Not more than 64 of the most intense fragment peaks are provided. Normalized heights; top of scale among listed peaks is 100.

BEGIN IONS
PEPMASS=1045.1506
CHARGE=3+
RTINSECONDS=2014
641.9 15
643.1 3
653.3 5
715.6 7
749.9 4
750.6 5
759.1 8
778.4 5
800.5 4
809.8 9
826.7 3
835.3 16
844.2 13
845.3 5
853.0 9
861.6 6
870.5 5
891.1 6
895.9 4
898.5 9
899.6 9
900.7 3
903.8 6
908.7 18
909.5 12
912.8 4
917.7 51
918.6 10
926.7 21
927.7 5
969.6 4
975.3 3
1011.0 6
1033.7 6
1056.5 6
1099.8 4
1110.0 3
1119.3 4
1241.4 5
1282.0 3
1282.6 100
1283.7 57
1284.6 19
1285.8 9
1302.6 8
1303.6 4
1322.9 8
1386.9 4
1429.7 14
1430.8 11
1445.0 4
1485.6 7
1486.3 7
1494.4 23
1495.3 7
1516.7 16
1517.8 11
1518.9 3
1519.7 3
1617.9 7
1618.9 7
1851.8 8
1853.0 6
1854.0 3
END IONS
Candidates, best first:
- YAESIKDQYGFTITSFPESANMYEDVK (high)
Monoisotopic mass: 3132.4274 Da; Mass error: +0.8 ppm; Explained intensity: 59%; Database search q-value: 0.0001; Organism: Eubacterium limosum
Matched peaks: 653.3 is y5; 898.5 is y7; 969.6 is y8; 1056.5 is y9; 1282.6 is y11; 641.9 is y11++; 1429.7 is y12; 1302.6 is b11; 1617.9 is b14; 853.0 is b15++; 926.7 is b16++; 1494.4 is b26++; 844.2 is b15-H2O++; 917.7 is b16-H2O++; 759.1 is y13++ or b13++; 809.8 is y14++ or b14++; 1516.7 is y13 or b13; 1283.7 is y11 iso1; 1303.6 is b11 iso1; 1430.8 is y12 iso1; 1618.9 is b14 iso1

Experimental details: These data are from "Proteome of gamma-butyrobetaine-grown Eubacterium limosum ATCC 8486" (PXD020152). Organism of origin: Eubacterium limosum. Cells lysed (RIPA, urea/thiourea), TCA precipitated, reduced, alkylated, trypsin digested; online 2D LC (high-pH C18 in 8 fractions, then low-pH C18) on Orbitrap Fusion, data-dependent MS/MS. The sample: strain: ATCC 8486; genome: CP019962.1; material: cells; treatment: gamma-butyrobetaine as growth substrate; dose: 50 mM; medium: defined anaerobic low salt medium. Digestion: trypsin. Data were collected on Orbitrap Fusion. Fragment masses are of low resolution, good to about 0.5 m/z.